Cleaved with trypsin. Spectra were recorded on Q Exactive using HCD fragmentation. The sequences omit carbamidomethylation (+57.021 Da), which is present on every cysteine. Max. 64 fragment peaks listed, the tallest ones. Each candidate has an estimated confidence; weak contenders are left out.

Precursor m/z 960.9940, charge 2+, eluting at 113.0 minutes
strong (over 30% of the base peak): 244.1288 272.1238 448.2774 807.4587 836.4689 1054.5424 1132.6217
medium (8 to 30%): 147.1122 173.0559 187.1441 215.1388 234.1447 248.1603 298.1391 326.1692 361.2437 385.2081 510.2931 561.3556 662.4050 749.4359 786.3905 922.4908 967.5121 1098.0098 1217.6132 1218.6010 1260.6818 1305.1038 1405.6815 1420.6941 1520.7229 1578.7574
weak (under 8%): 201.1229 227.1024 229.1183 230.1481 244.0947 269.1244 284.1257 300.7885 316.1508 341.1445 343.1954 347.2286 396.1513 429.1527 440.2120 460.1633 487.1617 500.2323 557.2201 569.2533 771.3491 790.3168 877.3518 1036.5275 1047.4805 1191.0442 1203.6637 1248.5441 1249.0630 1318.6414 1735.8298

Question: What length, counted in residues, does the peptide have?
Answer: It has 18 residues.

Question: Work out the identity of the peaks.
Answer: y1 = 147.1122, y2 = 234.1447, y3 = 347.2286, y4 = 510.2931, y7 = 807.4587, y8 = 922.4908, y10 = 1132.6217, y11 = 1203.6637, y12 = 1260.6818, y13 = 1420.6941, y15 = 1578.7574, b2 = 215.1388, b3 = 343.1954, b3-NH3 = 326.1692, b8-H2O = 771.3491, a2 = 187.1441

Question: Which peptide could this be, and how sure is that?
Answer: TLQGTCGAPIDPSIYLSK, very high
Probable second peptide in the scan: DGVLDSVTDQDSKDSTYSMSSTLSLTK, 3+, precursor 960.78. Ions: b2 = 173.0559, y2 = 248.1603, b3 = 272.1238, y3 = 361.2437, b4 = 385.2081, y4 = 448.2774, b5 = 500.2323, y5 = 561.3556, y6 = 662.4050, y7 = 749.4359, y8 = 836.4689, y9 = 967.5121, y10 = 1054.5424, y11 = 1217.6132, y13 = 1405.6815, y14 = 1520.7229, y16 = 1735.8298